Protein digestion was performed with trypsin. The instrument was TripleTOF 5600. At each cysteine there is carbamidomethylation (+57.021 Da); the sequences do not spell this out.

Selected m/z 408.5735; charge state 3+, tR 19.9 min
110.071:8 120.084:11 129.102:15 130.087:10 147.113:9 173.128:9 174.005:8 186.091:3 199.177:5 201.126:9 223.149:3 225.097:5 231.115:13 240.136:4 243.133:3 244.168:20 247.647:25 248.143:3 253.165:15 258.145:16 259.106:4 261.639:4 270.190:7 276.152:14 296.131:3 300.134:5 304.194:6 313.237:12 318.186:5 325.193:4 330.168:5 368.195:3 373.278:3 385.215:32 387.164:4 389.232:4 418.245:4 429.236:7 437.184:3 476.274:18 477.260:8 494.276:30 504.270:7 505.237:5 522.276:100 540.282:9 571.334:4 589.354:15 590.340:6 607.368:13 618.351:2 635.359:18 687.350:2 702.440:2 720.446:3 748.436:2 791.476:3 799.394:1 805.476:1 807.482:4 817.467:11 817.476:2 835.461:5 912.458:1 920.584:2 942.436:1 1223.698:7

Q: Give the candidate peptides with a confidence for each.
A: LRDHIISIEK [0.99]

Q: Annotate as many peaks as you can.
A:
b4 522.276
b3 385.215
y4 476.274
b5 635.359
y2-H2O 258.145
y5 589.354
y1-H2O 129.102
b2-NH3 253.165
y2 276.152
a5 607.368
b7-H2O 817.467
y1-NH3 130.087
y1 147.113
H immonium 110.071
prec 1223.698
b4-H2O 504.270
b2 270.190
b7 835.461
b5++ 318.186
y5-H2O 571.334
b4++ 261.639
b7++ 418.245
y3 389.232
a7 807.482
int IE 243.133
b3-NH3 368.195
a6 720.446
b6 748.436
y6 702.440